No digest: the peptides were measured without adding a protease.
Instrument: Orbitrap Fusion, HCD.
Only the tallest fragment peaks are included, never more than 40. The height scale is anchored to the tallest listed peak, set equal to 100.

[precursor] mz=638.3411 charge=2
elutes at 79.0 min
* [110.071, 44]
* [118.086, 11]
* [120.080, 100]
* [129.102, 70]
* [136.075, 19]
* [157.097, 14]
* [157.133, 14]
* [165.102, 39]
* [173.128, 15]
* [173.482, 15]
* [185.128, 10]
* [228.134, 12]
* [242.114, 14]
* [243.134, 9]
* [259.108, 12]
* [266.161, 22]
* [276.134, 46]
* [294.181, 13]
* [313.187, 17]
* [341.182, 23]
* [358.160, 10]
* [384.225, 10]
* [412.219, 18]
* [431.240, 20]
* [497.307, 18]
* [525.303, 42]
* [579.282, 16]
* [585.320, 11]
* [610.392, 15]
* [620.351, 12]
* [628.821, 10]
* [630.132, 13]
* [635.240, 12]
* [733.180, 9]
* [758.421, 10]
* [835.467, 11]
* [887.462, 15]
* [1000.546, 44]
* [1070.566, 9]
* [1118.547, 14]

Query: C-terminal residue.
The residue is phenylalanine (F).

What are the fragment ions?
[(110.07, "imm(H)"), (120.08, "imm(F)"), (259.11, "b2-NH3"), (276.13, "b2"), (294.18, "y2"), (358.16, "IED internal"), (431.24, "y3"), (758.42, "y6"), (887.46, "y7"), (1000.55, "y8")]

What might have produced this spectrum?
FQIEDVIHKF
Confidence in the match: almost certain, 99%
Not ruled out: none close

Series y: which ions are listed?
y2, y3, y6, y7 and y8.

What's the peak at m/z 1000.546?
At m/z 1000.546: y8, corresponding to the last 8 residues (IEDVIHKF), charge 1+.

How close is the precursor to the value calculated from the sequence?
Theory gives m/z 638.3402; the error is then +1.4 ppm.

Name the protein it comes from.
Disks large-associated protein 5 (DLGAP5, Q15398), residues 515 to 524.